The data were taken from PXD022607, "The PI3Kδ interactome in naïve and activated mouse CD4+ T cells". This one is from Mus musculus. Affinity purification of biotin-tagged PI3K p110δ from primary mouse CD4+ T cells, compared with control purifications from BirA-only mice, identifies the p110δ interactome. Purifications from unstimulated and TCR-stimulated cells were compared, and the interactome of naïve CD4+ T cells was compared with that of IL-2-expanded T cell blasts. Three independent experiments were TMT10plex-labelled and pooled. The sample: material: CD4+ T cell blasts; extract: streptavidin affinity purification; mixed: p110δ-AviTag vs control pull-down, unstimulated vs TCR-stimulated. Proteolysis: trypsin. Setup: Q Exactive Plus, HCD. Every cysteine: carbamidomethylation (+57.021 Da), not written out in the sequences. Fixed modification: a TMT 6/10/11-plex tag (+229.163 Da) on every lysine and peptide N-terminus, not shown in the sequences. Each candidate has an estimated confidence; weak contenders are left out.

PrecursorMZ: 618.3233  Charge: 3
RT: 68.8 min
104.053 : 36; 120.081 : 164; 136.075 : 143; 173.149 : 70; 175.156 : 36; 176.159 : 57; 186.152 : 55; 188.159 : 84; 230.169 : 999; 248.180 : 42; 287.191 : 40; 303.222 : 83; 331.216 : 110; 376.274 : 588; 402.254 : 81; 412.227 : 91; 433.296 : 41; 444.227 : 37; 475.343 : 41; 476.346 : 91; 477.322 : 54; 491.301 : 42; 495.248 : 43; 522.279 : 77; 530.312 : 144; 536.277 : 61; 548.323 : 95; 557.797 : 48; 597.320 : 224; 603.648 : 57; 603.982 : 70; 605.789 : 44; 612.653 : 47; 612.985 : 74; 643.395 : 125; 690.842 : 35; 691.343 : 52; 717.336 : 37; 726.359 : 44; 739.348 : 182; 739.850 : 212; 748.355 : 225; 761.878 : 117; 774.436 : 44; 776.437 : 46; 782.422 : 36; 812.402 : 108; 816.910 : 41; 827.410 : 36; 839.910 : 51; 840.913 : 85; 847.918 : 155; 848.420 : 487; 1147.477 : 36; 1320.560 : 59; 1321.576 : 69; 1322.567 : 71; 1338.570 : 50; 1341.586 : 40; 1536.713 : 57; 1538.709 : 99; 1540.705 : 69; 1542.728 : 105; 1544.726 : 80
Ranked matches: none found
Observed mass: 1851.948 Da